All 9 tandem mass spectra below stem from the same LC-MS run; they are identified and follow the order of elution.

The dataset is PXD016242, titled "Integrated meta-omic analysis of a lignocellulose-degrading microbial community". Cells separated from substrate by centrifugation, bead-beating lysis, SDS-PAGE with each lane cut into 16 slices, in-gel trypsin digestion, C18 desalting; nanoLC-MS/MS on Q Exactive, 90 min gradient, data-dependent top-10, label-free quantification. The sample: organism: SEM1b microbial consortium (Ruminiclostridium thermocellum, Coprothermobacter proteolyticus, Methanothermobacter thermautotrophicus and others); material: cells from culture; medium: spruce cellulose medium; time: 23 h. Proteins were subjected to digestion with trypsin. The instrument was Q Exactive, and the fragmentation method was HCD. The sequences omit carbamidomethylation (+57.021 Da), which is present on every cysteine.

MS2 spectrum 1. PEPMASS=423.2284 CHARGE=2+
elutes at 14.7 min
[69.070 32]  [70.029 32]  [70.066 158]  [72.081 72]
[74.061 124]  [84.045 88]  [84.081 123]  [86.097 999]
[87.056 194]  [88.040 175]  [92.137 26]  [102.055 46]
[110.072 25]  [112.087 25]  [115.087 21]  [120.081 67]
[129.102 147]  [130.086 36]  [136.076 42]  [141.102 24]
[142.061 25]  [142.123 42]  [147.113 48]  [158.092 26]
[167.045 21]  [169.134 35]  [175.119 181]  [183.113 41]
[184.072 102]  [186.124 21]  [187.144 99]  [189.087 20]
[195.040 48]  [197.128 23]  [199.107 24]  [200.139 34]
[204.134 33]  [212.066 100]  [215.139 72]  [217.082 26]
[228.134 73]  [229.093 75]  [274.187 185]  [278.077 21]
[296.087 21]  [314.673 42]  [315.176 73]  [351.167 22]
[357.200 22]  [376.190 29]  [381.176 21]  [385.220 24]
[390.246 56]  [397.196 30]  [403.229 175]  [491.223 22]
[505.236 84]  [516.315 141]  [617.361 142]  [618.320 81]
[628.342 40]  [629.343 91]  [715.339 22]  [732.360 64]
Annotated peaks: 72.081 -> immonium V | 74.061 -> immonium T | 84.045 -> immonium E-H2O | 86.097 -> immonium L/I | 87.056 -> a1 | 102.055 -> immonium E | 112.087 -> immonium R-NH3 | 158.092 -> y1-NH3 | 175.119 -> y1 | 187.144 -> TI-CO internal | 197.128 -> TI-H2O internal | 212.066 -> b2-NH3 | 215.139 -> TI internal | 229.093 -> b2 | 274.187 -> y2 | 357.200 -> y6-H2O 2+ | 385.220 -> y3-H2O | 403.229 -> y3 | 516.315 -> y4 | 617.361 -> y5
ID: NNTIEVR (98%)
Modified residues: none
Elemental formula: C34H60N12O13
Error: +2.3 ppm
Explained intensity: 56%
Bonds covered: 5 of 6
Organism: Acetivibrio thermocellus
Order taken from the database: none

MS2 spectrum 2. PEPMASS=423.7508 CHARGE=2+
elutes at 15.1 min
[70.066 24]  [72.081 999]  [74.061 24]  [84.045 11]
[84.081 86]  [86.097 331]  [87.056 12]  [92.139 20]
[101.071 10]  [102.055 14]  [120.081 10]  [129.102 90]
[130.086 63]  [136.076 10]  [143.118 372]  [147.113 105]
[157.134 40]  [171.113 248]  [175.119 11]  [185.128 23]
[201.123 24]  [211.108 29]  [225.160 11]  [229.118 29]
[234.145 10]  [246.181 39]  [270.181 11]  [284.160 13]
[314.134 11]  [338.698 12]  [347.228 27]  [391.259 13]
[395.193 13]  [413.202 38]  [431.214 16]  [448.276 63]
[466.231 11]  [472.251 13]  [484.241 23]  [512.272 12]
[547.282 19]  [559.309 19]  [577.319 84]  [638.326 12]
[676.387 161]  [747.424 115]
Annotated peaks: 72.081 -> immonium V | 74.061 -> immonium T | 84.045 -> immonium E-H2O | 84.081 -> immonium K-NH3 | 102.055 -> immonium E | 129.102 -> y1-H2O | 130.086 -> y1-NH3 | 143.118 -> a2 | 147.113 -> y1 | 171.113 -> b2 | 201.123 -> TV internal | 211.108 -> VE-H2O internal | 229.118 -> VE internal | 246.181 -> y2 | 270.181 -> b3 | 338.698 -> y6 2+ | 347.228 -> y3 | 431.214 -> VETT internal | 448.276 -> y4 | 559.309 -> y5-H2O | 577.319 -> y5 | 676.387 -> y6 | 747.424 -> y7
ID: VAVETTVK (99%)
Modified residues: none
Elemental formula: C37H67N9O13
Error: +1.4 ppm
Explained intensity: 79%
Bonds covered: 7 of 7
Organism: Coprothermobacter proteolyticus
Order taken from the database: none

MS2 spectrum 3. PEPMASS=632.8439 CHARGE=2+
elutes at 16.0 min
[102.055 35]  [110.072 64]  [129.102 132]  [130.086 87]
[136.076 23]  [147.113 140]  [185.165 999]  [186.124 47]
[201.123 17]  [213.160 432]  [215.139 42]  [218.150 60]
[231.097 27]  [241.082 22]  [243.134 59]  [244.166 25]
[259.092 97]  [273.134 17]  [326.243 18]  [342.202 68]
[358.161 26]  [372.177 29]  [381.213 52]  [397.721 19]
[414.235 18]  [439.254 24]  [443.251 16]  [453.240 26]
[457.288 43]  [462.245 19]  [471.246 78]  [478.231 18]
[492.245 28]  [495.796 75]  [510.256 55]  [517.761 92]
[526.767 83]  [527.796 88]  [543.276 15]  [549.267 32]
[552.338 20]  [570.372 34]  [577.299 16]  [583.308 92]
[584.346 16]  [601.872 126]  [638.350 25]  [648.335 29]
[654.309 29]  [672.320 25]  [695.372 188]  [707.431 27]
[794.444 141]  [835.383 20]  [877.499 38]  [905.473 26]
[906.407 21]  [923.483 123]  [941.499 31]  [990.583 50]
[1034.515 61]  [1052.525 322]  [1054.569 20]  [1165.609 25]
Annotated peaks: 102.055 -> immonium E | 129.102 -> y1-H2O | 130.086 -> y1-NH3 | 136.076 -> immonium Y | 147.113 -> y1 | 185.165 -> a2 | 186.124 -> GK internal | 201.123 -> y2-NH3 | 213.160 -> b2 | 215.139 -> IE-CO internal | 218.150 -> y2 | 231.097 -> EE-CO internal | 241.082 -> EE-H2O internal | 243.134 -> IE internal | 259.092 -> EE internal | 342.202 -> b3 | 358.161 -> EEV internal | 372.177 -> IEE internal | 381.213 -> y3 | 397.721 -> y7 2+ | 414.235 -> EVGK internal | 443.251 -> a4 | 462.245 -> y8 2+ | 471.246 -> b4 | 478.231 -> GKEY internal | 492.245 -> y4-H2O | 510.256 -> y4 | 517.761 -> y9-H2O 2+ | 526.767 -> y9 2+ | 583.308 -> y10 2+ | 638.350 -> y5 | 695.372 -> y6 | 794.444 -> y7 | 905.473 -> y8-H2O | 923.483 -> y8 | 1034.515 -> y9-H2O | 1052.525 -> y9 | 1165.609 -> y10
ID: VIEEVGKEYAK (99%)
Modified residues: none
Elemental formula: C57H93N13O19
Error: +1.7 ppm
Explained intensity: 80%
Bonds covered: 10 of 10
Organism: Tepidanaerobacter acetatoxydans
Order taken from the database: none

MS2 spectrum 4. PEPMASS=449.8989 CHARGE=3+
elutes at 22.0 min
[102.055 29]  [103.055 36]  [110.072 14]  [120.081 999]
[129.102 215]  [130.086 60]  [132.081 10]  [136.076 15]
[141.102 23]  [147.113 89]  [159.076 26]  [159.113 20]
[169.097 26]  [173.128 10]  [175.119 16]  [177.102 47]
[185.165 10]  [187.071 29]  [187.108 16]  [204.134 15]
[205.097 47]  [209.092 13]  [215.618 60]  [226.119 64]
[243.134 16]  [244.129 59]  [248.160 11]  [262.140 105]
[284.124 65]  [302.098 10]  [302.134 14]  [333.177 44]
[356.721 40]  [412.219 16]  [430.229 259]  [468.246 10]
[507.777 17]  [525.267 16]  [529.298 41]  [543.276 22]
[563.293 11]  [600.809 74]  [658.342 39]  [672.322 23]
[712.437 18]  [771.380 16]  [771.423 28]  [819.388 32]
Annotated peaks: 102.055 -> immonium E | 120.081 -> immonium F | 129.102 -> y1-H2O | 130.086 -> y1-NH3 | 141.102 -> PA-CO internal | 147.113 -> y1 | 159.076 -> GE-CO internal | 169.097 -> PA internal | 177.102 -> a2 | 187.071 -> GE internal | 205.097 -> b2 | 215.618 -> y4 2+ | 243.134 -> LE internal | 244.129 -> y2-H2O | 262.140 -> y2 | 284.124 -> PAD internal | 302.098 -> GED internal | 333.177 -> y3 | 412.219 -> y4-H2O | 430.229 -> y4 | 507.777 -> y9 2+ | 529.298 -> y5 | 563.293 -> y10-H2O 2+ | 600.809 -> y11 2+ | 658.342 -> y6 | 771.423 -> y7 | 819.388 -> b7
ID: FGEDKLEVPADK (99%)
Modified residues: none
Elemental formula: C60H94N14O21
Error: +2.3 ppm
Explained intensity: 86%
Bonds covered: 10 of 11
Organism: Thermoclostridium stercorarium
Order taken from the database: D4-K5

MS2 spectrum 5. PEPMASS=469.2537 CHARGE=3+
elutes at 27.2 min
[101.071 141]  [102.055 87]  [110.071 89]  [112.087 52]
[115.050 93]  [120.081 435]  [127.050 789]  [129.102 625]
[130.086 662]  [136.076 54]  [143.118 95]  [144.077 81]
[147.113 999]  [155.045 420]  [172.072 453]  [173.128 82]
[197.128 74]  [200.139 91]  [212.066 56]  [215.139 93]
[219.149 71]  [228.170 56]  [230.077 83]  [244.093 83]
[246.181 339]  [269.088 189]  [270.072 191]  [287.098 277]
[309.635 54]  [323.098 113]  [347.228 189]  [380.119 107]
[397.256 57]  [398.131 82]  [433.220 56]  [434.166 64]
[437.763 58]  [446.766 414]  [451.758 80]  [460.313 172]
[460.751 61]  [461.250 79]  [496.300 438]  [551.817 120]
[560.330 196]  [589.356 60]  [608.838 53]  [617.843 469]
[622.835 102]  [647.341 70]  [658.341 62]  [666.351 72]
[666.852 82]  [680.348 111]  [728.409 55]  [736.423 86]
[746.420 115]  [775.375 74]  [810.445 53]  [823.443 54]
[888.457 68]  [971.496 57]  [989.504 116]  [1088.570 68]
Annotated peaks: 101.071 -> immonium Q | 102.055 -> immonium E | 112.087 -> immonium R-NH3 | 120.081 -> immonium F | 129.102 -> y1-H2O | 130.086 -> y1-NH3 | 144.077 -> a2 | 147.113 -> y1 | 155.045 -> b2-NH3 | 172.072 -> b2 | 197.128 -> LT-H2O internal | 215.139 -> LT internal | 228.170 -> y2-H2O | 230.077 -> ND internal | 244.093 -> DQ internal | 246.181 -> y2 | 269.088 -> b3-H2O | 270.072 -> b3-NH3 | 287.098 -> b3 | 347.228 -> y3 | 398.131 -> b4-NH3 | 433.220 -> RFE internal | 437.763 -> y7-H2O 2+ | 446.766 -> y7 2+ | 460.313 -> y4 | 496.300 -> y8 2+ | 551.817 -> y9-NH3 2+ | 560.330 -> y9 2+ | 589.356 -> y5 | 608.838 -> y10-H2O 2+ | 617.843 -> y10 2+ | 666.351 -> y11-NH3 2+ | 666.852 -> y11-NH3 2+ M+1 | 736.423 -> y6
ID: GNDQVRFELTVK (99%)
Modified residues: none
Elemental formula: C61H100N18O20
Error: +2.2 ppm
Explained intensity: 72%
Bonds covered: 10 of 11
Organism: Acetivibrio thermocellus
Order taken from the database: G1-N2

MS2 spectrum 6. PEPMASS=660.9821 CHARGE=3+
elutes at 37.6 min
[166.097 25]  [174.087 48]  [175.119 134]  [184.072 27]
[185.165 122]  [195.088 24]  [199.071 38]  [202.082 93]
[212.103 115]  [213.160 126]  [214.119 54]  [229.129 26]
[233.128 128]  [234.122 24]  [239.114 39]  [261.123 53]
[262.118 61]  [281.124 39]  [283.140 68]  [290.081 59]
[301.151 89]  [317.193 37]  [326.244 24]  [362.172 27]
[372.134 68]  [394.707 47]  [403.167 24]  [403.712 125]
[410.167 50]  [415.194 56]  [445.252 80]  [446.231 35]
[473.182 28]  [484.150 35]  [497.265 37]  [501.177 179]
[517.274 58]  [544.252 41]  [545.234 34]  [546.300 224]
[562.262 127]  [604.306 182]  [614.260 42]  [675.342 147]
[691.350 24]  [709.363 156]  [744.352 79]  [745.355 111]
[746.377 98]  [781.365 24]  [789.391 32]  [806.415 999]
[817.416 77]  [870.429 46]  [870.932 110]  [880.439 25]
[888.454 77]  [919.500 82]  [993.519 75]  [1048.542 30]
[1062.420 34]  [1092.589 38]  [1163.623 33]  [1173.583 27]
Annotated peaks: 174.087 -> a2 | 175.119 -> y1 | 184.072 -> b2-H2O | 202.082 -> b2 | 212.103 -> PN internal | 214.119 -> VN internal | 233.128 -> PY-CO internal | 234.122 -> NF-CO internal | 261.123 -> PY internal | 262.118 -> NF internal | 283.140 -> b3-H2O | 290.081 -> CE internal | 301.151 -> b3 | 362.172 -> PYT internal | 372.134 -> PNC internal | 394.707 -> y7-H2O 2+ | 403.167 -> CEL internal | 403.712 -> y7 2+ | 415.194 -> b4 | 445.252 -> y4 | 501.177 -> PNCE internal | 544.252 -> b5-H2O | 545.234 -> b5-NH3 | 546.300 -> y5 | 562.262 -> b5 | 614.260 -> PNCEL internal | 691.350 -> y6-H2O | 709.363 -> y6 | 789.391 -> y7-NH3 | 806.415 -> y7 | 919.500 -> y8 | 1048.542 -> y9
ID: NSVNFPNCELPYTGNVR (99%)
Modified residues: only the fixed ones
Elemental formula: C85H129N25O28S
Error: +4.3 ppm
Explained intensity: 64%
Bonds covered: 11 of 16
Organism: Acetivibrio thermocellus
Order taken from the database: N1-S2, P6-C8, G14-V16
Further peaks fit a co-eluting peptide: VLILCAHDAVAAAASAEAAR, 3+, precursor 660.68. Ions: 213.160 -> b2 | 317.193 -> y3 | 326.244 -> b3 | 517.274 -> y5 | 604.306 -> y6 | 675.342 -> y7 | 746.377 -> y8 | 817.416 -> y9 | 888.454 -> y10 | 993.519 -> b9 | 1092.589 -> b10 | 1163.623 -> b11 | 1173.583 -> y13

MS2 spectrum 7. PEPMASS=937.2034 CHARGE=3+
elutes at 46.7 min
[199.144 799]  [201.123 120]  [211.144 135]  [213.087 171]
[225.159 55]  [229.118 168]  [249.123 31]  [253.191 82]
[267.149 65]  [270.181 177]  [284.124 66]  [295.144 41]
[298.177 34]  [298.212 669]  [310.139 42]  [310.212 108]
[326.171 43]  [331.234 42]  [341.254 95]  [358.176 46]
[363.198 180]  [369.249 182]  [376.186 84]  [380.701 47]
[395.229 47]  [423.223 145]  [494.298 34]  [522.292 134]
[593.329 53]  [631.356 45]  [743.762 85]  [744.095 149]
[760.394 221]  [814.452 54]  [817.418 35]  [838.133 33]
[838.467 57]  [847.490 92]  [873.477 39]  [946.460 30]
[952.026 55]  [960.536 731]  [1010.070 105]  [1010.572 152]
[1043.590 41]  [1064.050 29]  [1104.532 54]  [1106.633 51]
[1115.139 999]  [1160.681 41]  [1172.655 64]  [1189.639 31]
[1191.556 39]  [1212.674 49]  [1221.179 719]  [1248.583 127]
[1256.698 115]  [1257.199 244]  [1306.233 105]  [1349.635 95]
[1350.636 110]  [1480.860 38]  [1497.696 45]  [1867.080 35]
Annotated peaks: 199.144 -> b2 | 211.144 -> PL internal | 213.087 -> PD internal | 270.181 -> VVA internal | 284.124 -> APD internal | 298.212 -> b3 | 310.139 -> PDP internal | 310.212 -> PLV internal | 326.171 -> DPL internal | 341.254 -> a4 | 363.198 -> y3 | 369.249 -> b4 | 380.701 -> y7 2+ | 423.223 -> PDPL internal | 522.292 -> y10 2+ | 593.329 -> PLVPEG internal | 760.394 -> y7 | 838.133 -> y24 3+ | 838.467 -> y24 3+ M+1 | 847.490 -> y16 2+ | 873.477 -> y8 | 952.026 -> y18-NH3 2+ | 960.536 -> y18 2+ | 1010.070 -> y19 2+ | 1010.572 -> y19 2+ M+1 | 1043.590 -> y10 | 1106.633 -> y21-NH3 2+ | 1115.139 -> y21 2+ | 1172.655 -> y22 2+ | 1212.674 -> y23-NH3 2+ | 1221.179 -> y23 2+ | 1256.698 -> y24 2+ | 1257.199 -> y24 2+ M+1 | 1306.233 -> y25 2+ | 1480.860 -> y14
ID: VVVAPDPLVPEGRPNLLAVLPGKDTSR (99%)
Modified residues: none
Elemental formula: C126H213N35O37
Error: +0.8 ppm
Explained intensity: 79%
Bonds covered: 13 of 26
Organism: Coprothermobacter proteolyticus
Order taken from the database: P7-L8, P10-E11, G12-R13, P14-L17, A18-V19, P21-D24, T25-R27
Further peaks fit a co-eluting peptide: EVFFTGSGTEADNWAIK, 2+, precursor 936.45. Ions: 229.118 -> b2 | 331.234 -> y3 | 376.186 -> b3 | 631.356 -> y5 | 817.418 -> y7 | 946.460 -> y8 | 1104.532 -> y10 | 1191.556 -> y11 | 1248.583 -> y12 | 1349.635 -> y13

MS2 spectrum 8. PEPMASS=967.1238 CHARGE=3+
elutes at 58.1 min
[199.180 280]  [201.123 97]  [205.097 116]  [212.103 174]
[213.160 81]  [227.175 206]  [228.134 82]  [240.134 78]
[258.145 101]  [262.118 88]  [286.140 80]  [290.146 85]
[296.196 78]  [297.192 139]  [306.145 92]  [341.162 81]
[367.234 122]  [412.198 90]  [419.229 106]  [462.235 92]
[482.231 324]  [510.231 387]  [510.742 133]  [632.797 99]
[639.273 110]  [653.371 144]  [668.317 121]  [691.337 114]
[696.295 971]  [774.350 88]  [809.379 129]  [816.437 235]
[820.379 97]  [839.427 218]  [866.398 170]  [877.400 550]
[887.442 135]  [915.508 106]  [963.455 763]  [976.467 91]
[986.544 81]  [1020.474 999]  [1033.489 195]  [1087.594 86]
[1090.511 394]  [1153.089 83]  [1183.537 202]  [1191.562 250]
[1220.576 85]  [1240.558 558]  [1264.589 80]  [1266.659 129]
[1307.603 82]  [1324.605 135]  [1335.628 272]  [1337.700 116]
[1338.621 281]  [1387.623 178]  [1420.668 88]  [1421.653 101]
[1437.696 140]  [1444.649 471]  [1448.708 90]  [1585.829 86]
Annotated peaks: 199.180 -> a2 | 201.123 -> LS internal | 205.097 -> GF internal | 212.103 -> GPG internal | 227.175 -> b2 | 228.134 -> GIG internal | 240.134 -> SIG-H2O internal | 258.145 -> SIG internal | 262.118 -> GFG internal | 290.146 -> y2 | 296.196 -> b3-H2O | 306.145 -> SAF internal | 367.234 -> b4-H2O | 419.229 -> LSAF internal | 482.231 -> y9 2+ | 510.231 -> y4 | 510.742 -> y10 2+ | 639.273 -> y5 | 696.295 -> y6 | 809.379 -> y7 | 866.398 -> y8 | 963.455 -> y9 | 1020.474 -> y10 | 1183.537 -> y11 | 1240.558 -> y12 | 1324.605 -> b13-H2O | 1387.623 -> y13 | 1437.696 -> b14-H2O | 1444.649 -> y14
ID: ILSAFTTGGDYESIGFGYGPGIGEGYDR (90%)
Modified residues: none
Elemental formula: C131H187N31O44
Error: +5.1 ppm
Explained intensity: 59%
Bonds covered: 13 of 27
Organism: Coprothermobacter proteolyticus
Order taken from the database: S3-I14, G25-Y26, D27-R28

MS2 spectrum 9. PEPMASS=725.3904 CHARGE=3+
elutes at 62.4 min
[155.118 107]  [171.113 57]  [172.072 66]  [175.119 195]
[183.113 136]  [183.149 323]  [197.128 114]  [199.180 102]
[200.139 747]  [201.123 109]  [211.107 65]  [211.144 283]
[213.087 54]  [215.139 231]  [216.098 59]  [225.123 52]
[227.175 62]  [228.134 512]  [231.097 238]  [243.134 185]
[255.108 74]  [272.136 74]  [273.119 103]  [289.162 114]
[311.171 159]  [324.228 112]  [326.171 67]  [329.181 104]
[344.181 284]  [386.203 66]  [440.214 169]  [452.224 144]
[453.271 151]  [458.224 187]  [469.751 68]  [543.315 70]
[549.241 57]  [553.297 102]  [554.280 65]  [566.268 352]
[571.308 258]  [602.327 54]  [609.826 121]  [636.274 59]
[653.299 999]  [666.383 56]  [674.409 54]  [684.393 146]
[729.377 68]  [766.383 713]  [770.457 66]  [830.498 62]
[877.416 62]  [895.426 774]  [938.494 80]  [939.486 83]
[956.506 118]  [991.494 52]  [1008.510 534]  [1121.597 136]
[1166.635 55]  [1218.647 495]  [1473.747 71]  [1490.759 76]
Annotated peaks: 171.113 -> IG internal | 172.072 -> GN internal | 175.119 -> y1 | 183.113 -> LS-H2O internal | 183.149 -> PL-CO internal | 197.128 -> LT-H2O internal | 199.180 -> LI-CO internal | 200.139 -> a2 | 201.123 -> LS internal | 211.107 -> b2-NH3 | 211.144 -> PL internal | 213.087 -> TE-H2O internal | 215.139 -> LT internal | 216.098 -> NT internal | 225.123 -> EL-H2O internal | 227.175 -> LI internal | 228.134 -> b2 | 231.097 -> TE internal | 243.134 -> EL internal | 255.108 -> GNT-H2O internal | 272.136 -> y2-NH3 | 273.119 -> GNT internal | 289.162 -> y2 | 311.171 -> b3-H2O | 324.228 -> PLL internal | 326.171 -> LTE-H2O internal | 329.181 -> b3 | 344.181 -> LTE internal | 386.203 -> IGNT internal | 440.214 -> b4-H2O | 452.224 -> y3 | 453.271 -> PLLE internal | 458.224 -> b4 | 543.315 -> a5 | 549.241 -> y4-NH3 | 553.297 -> b5-H2O | 554.280 -> b5-NH3 | 566.268 -> y4 | 571.308 -> b5 | 609.826 -> y10 2+ | 636.274 -> y5-NH3 | 653.299 -> y5 | 666.383 -> b6-H2O | 684.393 -> b6 | 766.383 -> y6 | 877.416 -> y7-H2O | 895.426 -> y7 | 938.494 -> b9-H2O | 939.486 -> b9-NH3 | 956.506 -> b9 | 1008.510 -> y8 | 1121.597 -> y9 | 1166.635 -> b11 | 1218.647 -> y10 | 1490.759 -> y13
ID: NLTELIGNTPLLELSNYNR (99%)
Modified residues: none
Elemental formula: C95H156N26O32
Error: +5.3 ppm
Explained intensity: 95%
Bonds covered: 15 of 18
Organism: Acetivibrio thermocellus
Order taken from the database: N1-L2, G7-T9